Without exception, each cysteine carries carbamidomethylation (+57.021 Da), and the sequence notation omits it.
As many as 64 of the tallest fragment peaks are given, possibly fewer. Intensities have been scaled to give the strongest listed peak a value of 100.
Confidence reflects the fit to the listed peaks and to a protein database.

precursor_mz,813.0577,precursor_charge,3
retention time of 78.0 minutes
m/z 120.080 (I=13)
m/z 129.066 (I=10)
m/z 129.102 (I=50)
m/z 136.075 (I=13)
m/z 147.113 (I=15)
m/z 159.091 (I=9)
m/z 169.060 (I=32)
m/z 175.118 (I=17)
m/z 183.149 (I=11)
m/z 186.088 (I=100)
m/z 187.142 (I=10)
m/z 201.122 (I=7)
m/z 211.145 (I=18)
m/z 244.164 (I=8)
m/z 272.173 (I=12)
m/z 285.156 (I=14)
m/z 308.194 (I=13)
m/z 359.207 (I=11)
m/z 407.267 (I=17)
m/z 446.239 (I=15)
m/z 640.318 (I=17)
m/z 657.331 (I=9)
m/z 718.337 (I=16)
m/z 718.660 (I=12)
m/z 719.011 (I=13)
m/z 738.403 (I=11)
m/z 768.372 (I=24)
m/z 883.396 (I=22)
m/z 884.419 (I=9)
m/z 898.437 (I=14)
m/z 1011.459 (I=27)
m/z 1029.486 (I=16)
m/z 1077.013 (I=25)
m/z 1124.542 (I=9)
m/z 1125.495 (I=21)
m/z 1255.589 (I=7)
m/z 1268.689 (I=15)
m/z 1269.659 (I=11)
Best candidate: GQVPPLVTTECMIQDQGHSSPR [99%]
Mods: only the fixed ones
Calculated monoisotopic mass: 2436.1526 Da
Share of listed intensity explained: 57%
Measured neutral mass: 2436.151 Da
Residues whose order the peaks leave open: G1-Q2, P4-C11, G17-H18
Peak annotations:
- 169.060: b2-NH3
- 175.118: y1
- 183.149: internal PL-CO
- 186.088: b2
- 201.122: internal VT
- 211.145: internal PL
- 272.173: y2
- 285.156: b3
- 359.207: y3
- 407.267: internal VPPL
- 446.239: y4
- 640.318: y6
- 768.372: y7
- 883.396: y8
- 1011.459: y9
- 1077.013: y19++
- 1124.542: y10
- 1255.589: y11

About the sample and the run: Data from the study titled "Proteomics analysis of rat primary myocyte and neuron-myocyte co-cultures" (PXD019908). The sample was taken from Rattus norvegicus. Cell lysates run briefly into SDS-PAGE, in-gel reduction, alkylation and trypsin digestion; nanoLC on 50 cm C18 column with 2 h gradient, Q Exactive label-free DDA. Proteolysis: trypsin. The mass spectrometer used for acquisition was Q Exactive.